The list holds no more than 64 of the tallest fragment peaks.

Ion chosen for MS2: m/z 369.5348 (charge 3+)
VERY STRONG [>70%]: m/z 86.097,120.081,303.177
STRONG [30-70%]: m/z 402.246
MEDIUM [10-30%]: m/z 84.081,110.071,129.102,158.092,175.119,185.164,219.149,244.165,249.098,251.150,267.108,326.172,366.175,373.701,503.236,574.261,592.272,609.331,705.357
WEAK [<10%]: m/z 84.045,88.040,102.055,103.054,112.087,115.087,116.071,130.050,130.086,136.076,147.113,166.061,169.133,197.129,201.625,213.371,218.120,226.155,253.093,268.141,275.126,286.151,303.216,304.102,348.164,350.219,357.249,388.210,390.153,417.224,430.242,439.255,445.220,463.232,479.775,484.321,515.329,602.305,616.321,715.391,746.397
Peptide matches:
  EHPVEIVGAR: fairly high
Mods: none
Chemical formula: C48H79N15O15
Share of listed intensity explained: 51%
Backbone bonds with an ion: 6 of 9
Neutral mass: 1105.583 Da
Residues whose order the peaks leave open: E1-H2, P3-V4, G8-A9
Peak identities: 84.045 = imm. E-H2O, 86.097 = imm. L/I, 102.055 = a1, 110.071 = imm. H, 112.087 = imm. R-NH3, 158.092 = y1-NH3, 169.133 = int(PV-CO), 175.119 = y1, 197.129 = int(PV), 201.625 = y4++, 249.098 = b2-H2O, 267.108 = b2, 286.151 = y3-NH3, 303.177 = y3, 326.172 = int(PVE), 402.246 = y4, 439.255 = int(PVEI), 445.220 = b4-H2O, 463.232 = b4, 515.329 = y5, 574.261 = b5-H2O, 592.272 = b5, 705.357 = b6

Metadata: The biological source of the sample is Maribacter sp. MAR_2009_72. Sample conditions: strain: MAR_2009_72 (DSM 29384); material: cells; medium: HaHa_100V with 0.3 g/L casamino acids; treatment: galactose; dose: 2 g/L; time: harvest at OD600 0.25. Peptides were produced with trypsin as the protease. Measured on Q Exactive HF (HCD).